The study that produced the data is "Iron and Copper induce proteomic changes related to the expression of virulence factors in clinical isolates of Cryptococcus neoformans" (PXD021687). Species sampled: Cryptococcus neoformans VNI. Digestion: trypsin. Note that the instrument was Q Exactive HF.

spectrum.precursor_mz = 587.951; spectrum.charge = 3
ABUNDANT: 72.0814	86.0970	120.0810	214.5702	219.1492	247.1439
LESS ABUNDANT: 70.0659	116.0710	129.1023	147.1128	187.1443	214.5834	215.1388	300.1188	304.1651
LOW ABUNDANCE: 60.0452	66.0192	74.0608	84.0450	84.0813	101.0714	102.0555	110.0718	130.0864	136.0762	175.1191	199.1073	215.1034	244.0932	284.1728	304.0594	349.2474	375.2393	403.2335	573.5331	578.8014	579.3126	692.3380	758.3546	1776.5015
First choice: VFGVDQQASSGVSESHK, 90%
PTMs: none
Theoretical neutral mass: 1760.8329 Da
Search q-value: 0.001
Organism: Cryptococcus neoformans
Observed mass: 1760.831 Da
Order not shown by the fragments: V1-F2, D5-S15
Peaks accounted for: S immonium at 60.05, V immonium at 72.08, y1^2 at 74.06, E-H2O immonium at 84.05, K-NH3 immonium at 84.08, Q immonium at 101.07, E immonium at 102.06, H immonium at 110.07, F immonium at 120.08, y1-H2O at 129.10, y1-NH3 at 130.09, y1 at 147.11, int(VD) at 215.10, a2 at 219.15, int(DQ) at 244.09, b2 at 247.14, y2 at 284.17, b3 at 304.17, a4 at 375.24, b4 at 403.23, y15^2 at 758.35